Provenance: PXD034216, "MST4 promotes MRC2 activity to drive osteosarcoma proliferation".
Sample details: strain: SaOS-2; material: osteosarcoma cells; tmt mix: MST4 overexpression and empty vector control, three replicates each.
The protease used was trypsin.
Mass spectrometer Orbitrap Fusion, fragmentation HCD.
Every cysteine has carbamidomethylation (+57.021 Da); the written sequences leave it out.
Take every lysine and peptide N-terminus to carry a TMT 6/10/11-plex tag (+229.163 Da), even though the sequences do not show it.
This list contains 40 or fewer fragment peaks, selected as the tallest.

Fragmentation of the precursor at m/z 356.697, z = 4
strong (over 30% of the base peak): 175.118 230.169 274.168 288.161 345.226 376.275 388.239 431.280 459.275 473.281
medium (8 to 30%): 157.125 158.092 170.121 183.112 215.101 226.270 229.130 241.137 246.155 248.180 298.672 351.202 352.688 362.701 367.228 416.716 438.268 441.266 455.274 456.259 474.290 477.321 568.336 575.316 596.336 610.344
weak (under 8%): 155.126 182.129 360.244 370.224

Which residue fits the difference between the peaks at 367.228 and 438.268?
The spacing comes out at 71.040. That corresponds to alanine (A), residue mass 71.037.

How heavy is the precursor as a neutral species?
1422.759 Da, obtained as 4 × (m/z − 1.00728).

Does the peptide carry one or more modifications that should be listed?
The answer is no.

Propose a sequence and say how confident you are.
HAHEQDTK
How sure: 99%

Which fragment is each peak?
intact tag 230.169 | b3++ 288.161 | b4++ 352.688 | b1 367.228 | y1 376.275 | b5++ 416.716 | b2 438.268 | y2 477.321 | b3 575.316

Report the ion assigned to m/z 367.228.
The annotation at m/z 367.228 is b1, which stands for the first residue (H), charge 1+.

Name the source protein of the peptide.
Bridge-like lipid transfer protein family member 3B (BLTP3B, A0JNW5), residues 660 to 667.

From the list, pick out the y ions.
y1 and y2.

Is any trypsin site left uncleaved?
Missed sites: 0.